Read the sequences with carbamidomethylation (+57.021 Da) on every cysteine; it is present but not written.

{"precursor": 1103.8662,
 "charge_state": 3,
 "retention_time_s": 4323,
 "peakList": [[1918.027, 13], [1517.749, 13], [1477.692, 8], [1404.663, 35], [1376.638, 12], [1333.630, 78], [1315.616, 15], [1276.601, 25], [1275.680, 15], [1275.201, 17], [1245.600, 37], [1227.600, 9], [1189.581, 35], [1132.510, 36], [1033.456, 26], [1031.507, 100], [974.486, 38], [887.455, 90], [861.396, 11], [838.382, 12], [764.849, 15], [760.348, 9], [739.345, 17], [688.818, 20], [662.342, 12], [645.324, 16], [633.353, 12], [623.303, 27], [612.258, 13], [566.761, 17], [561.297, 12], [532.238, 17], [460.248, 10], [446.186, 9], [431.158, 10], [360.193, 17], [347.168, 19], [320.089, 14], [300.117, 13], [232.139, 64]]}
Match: VIM(+15.99)GDIDTGDVLMTSEVLAGSSAGSPQTTLDGR
Probability: 0.99
Other contenders: none in contention
Chemical formula: C136H229N37O54S2
Intensity explained: 79%
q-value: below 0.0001
Protein: Uncharacterized protein (PHATRDRAFT_44488, B7FUA4)
Species: Phaeodactylum tricornutum
Measured neutral mass: 3308.577 Da
Order not shown by the fragments: V1-M3, G4-D5, G9-D10, S15-V17, S22-A23, P26-Q27, G32-R33
Annotation: [(232.14, "y2"), (347.17, "y3"), (460.25, "y4"), (561.30, "y5"), (662.34, "y6"), (887.46, "y8"), (974.49, "y9"), (1031.51, "y10"), (1189.58, "y12"), (1276.60, "y13"), (1333.63, "y14"), (1404.66, "y15"), (1517.75, "y16"), (360.19, "b3"), (532.24, "b5"), (645.32, "b6"), (760.35, "b7"), (861.40, "b8"), (1033.46, "b10"), (1132.51, "b11"), (1245.60, "b12"), (1376.64, "b13"), (1477.69, "b14"), (1315.62, "y14-H2O"), (1227.60, "b12-H2O"), (320.09, "int M(+15.99)GD")]

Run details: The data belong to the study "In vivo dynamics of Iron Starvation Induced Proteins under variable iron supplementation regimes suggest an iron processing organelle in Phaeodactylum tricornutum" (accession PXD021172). The sample originates from Phaeodactylum tricornutum. The sample: material: cells. The digesting enzyme was trypsin. Data were collected on Q Exactive Plus.